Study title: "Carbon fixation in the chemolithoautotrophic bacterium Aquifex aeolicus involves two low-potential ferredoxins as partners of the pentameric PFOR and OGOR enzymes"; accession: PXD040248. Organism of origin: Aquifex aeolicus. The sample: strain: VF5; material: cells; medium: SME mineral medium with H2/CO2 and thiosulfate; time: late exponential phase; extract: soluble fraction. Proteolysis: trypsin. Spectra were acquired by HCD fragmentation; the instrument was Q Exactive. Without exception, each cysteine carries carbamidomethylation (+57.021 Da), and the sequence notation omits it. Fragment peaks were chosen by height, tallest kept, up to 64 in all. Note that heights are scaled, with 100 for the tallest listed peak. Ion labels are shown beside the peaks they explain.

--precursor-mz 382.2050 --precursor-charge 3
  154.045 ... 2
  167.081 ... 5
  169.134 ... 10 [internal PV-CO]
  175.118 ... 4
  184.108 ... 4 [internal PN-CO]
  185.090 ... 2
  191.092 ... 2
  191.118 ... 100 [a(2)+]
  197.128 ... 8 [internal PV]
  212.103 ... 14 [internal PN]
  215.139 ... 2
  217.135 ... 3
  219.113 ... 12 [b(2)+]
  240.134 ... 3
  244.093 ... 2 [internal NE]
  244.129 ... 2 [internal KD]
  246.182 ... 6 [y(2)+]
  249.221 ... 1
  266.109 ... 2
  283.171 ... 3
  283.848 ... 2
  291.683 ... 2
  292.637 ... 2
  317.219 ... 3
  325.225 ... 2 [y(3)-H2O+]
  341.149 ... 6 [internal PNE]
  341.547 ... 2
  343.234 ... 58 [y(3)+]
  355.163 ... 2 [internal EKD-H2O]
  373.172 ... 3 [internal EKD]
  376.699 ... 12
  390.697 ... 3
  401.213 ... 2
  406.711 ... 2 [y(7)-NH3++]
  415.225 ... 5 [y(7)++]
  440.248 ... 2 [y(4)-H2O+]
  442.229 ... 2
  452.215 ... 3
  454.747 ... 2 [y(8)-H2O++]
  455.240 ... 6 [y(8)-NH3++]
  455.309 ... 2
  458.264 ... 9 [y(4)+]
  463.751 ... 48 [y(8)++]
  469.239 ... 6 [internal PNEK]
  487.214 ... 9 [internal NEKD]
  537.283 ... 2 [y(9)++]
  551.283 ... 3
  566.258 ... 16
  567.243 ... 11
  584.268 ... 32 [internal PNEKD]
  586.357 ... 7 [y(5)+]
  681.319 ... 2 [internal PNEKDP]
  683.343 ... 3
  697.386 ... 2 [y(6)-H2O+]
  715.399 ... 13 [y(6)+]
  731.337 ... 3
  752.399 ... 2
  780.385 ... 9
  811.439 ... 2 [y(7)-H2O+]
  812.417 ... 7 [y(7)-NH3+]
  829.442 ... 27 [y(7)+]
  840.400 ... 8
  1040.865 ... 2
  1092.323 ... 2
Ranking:
1. AFPNEKDPVK [confident, 99%]
Modified residues: none
Molecular formula: C52H81N13O16
Theoretical neutral mass: 1143.5924 Da
Error: +0.7 ppm
Matched intensity: 77%
Bonds covered: 8 of 9
Organism: Aquifex aeolicus
Stretches of unproven order: V9-K10